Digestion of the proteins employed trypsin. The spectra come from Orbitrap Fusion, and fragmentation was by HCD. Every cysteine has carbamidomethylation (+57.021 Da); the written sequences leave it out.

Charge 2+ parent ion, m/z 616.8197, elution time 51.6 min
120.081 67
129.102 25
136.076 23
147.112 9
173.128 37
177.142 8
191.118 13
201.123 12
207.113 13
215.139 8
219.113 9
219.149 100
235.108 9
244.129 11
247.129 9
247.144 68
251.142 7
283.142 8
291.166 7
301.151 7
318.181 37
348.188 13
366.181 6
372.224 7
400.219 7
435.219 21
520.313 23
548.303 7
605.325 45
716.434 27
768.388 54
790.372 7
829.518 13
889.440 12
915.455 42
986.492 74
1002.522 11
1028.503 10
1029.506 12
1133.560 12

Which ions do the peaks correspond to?
immonium F = 120.081, y1-18 = 129.102, immonium Y = 136.076, y1 = 147.112, internal-LS-28 = 173.128, internal-FA-28 = 191.118, internal-LS = 201.123, internal-FA = 219.113, a2 = 219.149, b2 = 247.144, y3 = 291.166, b3 = 318.181, y4 = 348.188, internal-FAF = 366.181, y5 = 435.219, y6 = 548.303, y7 = 605.325, y8 = 768.388, y9 = 915.455, y10 = 986.492, b10 = 1029.506, y11 = 1133.560

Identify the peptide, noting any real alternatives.
VFAFYGLSGSGK (confidence 0.99)

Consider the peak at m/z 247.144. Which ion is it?
Ion: b2. m/z: 247.144. Corresponds to the first 2 residues (VF), charge 1+.